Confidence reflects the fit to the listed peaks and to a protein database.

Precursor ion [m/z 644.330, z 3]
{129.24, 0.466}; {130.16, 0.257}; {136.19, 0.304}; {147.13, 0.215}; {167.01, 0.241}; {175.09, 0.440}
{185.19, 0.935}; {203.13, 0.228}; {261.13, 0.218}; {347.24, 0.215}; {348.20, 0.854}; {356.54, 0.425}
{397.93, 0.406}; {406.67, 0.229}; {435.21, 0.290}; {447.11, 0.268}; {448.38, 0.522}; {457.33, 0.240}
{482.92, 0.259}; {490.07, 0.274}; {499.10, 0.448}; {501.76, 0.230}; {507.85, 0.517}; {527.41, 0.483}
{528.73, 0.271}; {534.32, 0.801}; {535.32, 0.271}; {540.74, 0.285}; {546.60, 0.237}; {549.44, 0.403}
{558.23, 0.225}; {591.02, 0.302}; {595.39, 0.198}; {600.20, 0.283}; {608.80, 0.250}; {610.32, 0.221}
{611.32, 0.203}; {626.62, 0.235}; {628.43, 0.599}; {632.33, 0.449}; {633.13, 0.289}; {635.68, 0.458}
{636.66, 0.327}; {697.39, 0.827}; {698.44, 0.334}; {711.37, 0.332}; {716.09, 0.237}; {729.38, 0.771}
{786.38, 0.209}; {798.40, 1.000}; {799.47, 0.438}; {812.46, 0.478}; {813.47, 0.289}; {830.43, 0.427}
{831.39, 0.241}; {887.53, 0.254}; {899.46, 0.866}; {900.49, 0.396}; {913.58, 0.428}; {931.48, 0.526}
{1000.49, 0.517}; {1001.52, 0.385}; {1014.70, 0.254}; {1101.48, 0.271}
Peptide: QRLETTTTTTTYSVSNK - 80%; alternatively RQLETTTTTTTYSVSNK - 20%
These differ by one swap of neighbours.
Precursor neutral mass: 1929.968 Da
Assigned peaks (top candidate): 147.13: y1 +K | 261.13: y2 +N | 348.20: y3 +S | 534.32: y5 +SV | 697.39: y6 +Y | 798.40: y7 +T | 899.46: y8 +T | 1000.49: y9 +T | 1101.48: y10 +T | 527.41: b4 | 628.43: b5 +T | 729.38: b6 +T | 830.43: b7 +T | 931.48: b8 +T | 610.32: b5-H2O | 711.37: b6-H2O | 812.46: b7-H2O | 457.33: b8-H2O^2 | 608.80: b11-H2O^2 | 136.19: immonium Y | 535.32: y5 isotope | 698.44: y6 isotope | 799.47: y7 isotope | 813.47: b7-H2O isotope | 831.39: b7 isotope | 900.49: y8 isotope | 1001.52: y9 isotope

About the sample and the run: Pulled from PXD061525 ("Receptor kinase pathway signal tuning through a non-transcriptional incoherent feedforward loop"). The sample derives from Arabidopsis thaliana. The study asks how CLE45 peptide signalling through the receptor kinase BAM3 regulates its downstream effector MAKR5 in Arabidopsis vascular development. MAKR5-GFP was immunoprecipitated from wild-type or bam3-2 backgrounds after mock or CLE45 treatment in three experiments (roots, seedlings, VISUAL-assay cotyledons). Interactors and MAKR5 phosphorylation were analysed by LC-MS/MS. Recorded for this sample: treatment: CLE45 peptide; material: seedlings; dose: 20 nM; time: 2 h treatment; extract: anti-GFP immunoprecipitate, MAKR5 gel band 60-100 kDa. Cleavage enzyme: trypsin. Recorded on Orbitrap Fusion. Fragment tolerance: 0.5 m/z.